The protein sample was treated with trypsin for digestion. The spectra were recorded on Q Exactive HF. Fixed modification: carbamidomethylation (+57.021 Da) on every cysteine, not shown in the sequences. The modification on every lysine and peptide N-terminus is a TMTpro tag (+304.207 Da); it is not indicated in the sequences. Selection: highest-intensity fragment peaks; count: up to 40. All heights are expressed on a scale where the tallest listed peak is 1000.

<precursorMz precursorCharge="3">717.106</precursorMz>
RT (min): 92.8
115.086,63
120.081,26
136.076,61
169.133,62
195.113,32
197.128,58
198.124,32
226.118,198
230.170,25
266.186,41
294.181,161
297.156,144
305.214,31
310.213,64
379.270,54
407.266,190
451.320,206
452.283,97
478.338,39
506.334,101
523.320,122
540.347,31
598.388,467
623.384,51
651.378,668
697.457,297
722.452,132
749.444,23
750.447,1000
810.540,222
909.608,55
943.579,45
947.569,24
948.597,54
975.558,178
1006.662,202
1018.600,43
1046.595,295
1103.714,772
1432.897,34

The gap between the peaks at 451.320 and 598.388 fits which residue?
The distance between the peaks is 147.068, which fits the residue mass of phenylalanine (F), 147.068.

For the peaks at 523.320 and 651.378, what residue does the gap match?
The gap comes to 128.058. The residue that fits is glutamine (Q), residue mass 128.059.

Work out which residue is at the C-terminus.
It is lysine (K).

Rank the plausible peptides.
FAQVPQAPPVLVFK
P(correct): 0.99

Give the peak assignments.
120.081 = Imm-F, 169.133 = int VP-CO, 195.113 = int PP, 197.128 = int VP, 198.124 = int PQ-CO, 226.118 = int PQ, 294.181 = int PPV, 297.156 = int PQA, 305.214 = whole tag, 310.213 = int PVL, 407.266 = int PPVL, 451.320 = y1, 452.283 = b1, 506.334 = int PPVLV, 523.320 = b2, 598.388 = y2, 623.384 = a3, 651.378 = b3, 697.457 = y3, 722.452 = a4, 750.447 = b4, 810.540 = y4, 909.608 = y5, 947.569 = a6, 975.558 = b6, 1006.662 = y6, 1018.600 = a7, 1046.595 = b7, 1103.714 = y7

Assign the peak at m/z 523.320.
m/z 523.320 is identified as b2, representing the first 2 residues (FA), charge 1+.